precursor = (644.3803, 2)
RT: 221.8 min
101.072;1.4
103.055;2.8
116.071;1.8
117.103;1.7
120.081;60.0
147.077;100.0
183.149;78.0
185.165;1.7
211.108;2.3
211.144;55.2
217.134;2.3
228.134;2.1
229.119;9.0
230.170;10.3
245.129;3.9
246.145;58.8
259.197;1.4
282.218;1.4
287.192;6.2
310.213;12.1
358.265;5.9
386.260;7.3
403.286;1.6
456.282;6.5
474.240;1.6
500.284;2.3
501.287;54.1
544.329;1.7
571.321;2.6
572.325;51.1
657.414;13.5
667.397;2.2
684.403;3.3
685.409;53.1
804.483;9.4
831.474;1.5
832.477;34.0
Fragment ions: 147.077 = y1, 246.145 = y2, 456.282 = y4, 287.192 = b1, 386.260 = b2, 501.287 = b3, 572.325 = b4, 685.409 = b5, 832.477 = b6, 228.134 = y2-H2O, 229.119 = y2-NH3, 667.397 = b5-H2O, 259.197 = a1, 358.265 = a2, 544.329 = a4, 657.414 = a5, 804.483 = a6, 183.149 = PI-CO internal, 211.144 = PI internal, 217.134 = FP-CO internal, 245.129 = FP internal, 310.213 = PIV internal, 101.072 = imm(Q), 120.081 = imm(F), 230.170 = tag ion
Assignment: (+229.16)-GVDALFPIVQ
Confidence: 0.99
Modifications: a TMT 6/10/11-plex tag on the N-terminus; Formula: C58[13C]4H99N12[15N]O16; Mass error: +1.8 ppm; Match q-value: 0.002; Order taken from the database: P7-I8

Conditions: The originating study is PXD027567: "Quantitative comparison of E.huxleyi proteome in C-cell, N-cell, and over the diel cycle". Sample origin: Emiliania huxleyi. Quantitative TMT proteomics of whole-cell Emiliania huxleyi proteome over a 24 hour light/dark cycle, and comparing calcifying C-cells with non-calcifying N-cells. The design samples time points across the diel cycle. The protease used was trypsin. Fragmentation was carried out by HCD, with Q Exactive HF as the instrument.